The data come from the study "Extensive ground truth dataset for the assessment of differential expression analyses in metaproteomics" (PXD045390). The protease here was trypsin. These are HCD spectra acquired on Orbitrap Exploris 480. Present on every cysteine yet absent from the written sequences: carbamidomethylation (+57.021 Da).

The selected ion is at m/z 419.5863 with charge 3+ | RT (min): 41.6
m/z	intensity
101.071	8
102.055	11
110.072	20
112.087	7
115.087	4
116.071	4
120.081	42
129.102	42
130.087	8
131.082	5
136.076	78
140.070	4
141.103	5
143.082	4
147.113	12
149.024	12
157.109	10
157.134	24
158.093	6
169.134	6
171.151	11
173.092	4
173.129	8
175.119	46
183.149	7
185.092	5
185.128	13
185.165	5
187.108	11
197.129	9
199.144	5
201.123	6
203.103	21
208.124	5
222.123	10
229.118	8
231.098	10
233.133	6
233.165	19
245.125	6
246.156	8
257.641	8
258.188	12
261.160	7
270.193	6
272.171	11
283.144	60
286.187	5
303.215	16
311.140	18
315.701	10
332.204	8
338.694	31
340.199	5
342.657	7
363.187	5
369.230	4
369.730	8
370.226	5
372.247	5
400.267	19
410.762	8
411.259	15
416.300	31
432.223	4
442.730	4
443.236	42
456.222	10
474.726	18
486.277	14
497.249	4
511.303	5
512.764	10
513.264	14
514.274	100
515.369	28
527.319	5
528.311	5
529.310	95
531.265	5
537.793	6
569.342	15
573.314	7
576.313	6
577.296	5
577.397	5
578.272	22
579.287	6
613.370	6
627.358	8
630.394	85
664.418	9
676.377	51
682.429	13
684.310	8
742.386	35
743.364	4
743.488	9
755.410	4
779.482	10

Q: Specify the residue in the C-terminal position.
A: Arginine, R.

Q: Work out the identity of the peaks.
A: [(175.119, "y1"), (303.215, "y2"), (416.300, "y3"), (515.369, "y4"), (258.188, "y4²⁺"), (630.394, "y5"), (315.701, "y5²⁺"), (372.247, "y6²⁺"), (158.093, "b3²⁺"), (443.236, "b4"), (222.123, "b4²⁺"), (514.274, "b5"), (257.641, "b5²⁺"), (627.358, "b6"), (742.386, "b7"), (157.109, "y1-H2O"), (286.187, "y2-NH3"), (613.370, "y5-NH3"), (497.249, "b5-NH3"), (363.187, "b7-NH3²⁺"), (486.277, "a5"), (101.071, "imm. Q"), (112.087, "imm. R-NH3")]

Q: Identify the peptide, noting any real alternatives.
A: RTGQALDVIKR
Confidence in the match: 99%

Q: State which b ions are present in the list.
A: b3, b4, b5, b6 and b7.

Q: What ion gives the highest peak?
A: What appears at m/z 514.274 is b5, namely the first 5 residues (RTGQA), charge 1+.

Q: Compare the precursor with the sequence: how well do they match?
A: Calculation gives m/z 419.5860, hence an error of +0.8 ppm.